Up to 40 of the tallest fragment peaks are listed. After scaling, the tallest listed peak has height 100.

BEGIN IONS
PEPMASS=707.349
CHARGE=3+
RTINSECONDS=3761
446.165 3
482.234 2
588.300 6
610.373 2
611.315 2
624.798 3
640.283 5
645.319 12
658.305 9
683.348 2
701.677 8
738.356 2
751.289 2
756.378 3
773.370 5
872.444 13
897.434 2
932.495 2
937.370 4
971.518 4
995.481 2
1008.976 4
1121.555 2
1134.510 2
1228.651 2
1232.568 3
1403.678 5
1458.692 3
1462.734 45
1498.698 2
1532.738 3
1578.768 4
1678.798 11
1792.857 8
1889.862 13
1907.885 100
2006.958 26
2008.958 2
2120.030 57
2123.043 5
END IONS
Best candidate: LVDNTDPHAWVVQGPGGETK [near certain]
Monoisotopic mass: 2119.0334 Da | Explained intensity: 87% | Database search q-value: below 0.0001 | From protein: Envoplakin (EVPL, Q92817) | Position in protein: 439-458 | Species: Homo sapiens | Residues whose order the peaks leave open: T5-D6, P15-K20
What each peak is: 1907.89 -> y18, 2120.03 -> parent, 1462.73 -> y14, 2006.96 -> y19, 1889.86 -> y18-H2O, 872.44 -> y9, 645.32 -> y7, 1678.80 -> y16, 658.31 -> b6, 701.68 -> parent-NH3+++, 1792.86 -> y17, 588.30 -> y6, 773.37 -> y8, 640.28 -> b6-H2O, 971.52 -> y10, 624.80 -> b11++, 1532.74 -> b14, 1458.69 -> b13-NH3, 683.35 -> y13++, 1228.65 -> y12, 738.36 -> b13++, 995.48 -> y19-NH3++, 482.23 -> b9++

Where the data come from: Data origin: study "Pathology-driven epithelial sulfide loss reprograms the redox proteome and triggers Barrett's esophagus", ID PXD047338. Taxonomy: Homo sapiens. The sample: material: esophageal biopsy. Digestion was done with trypsin. Instrument: timsTOF Pro 2.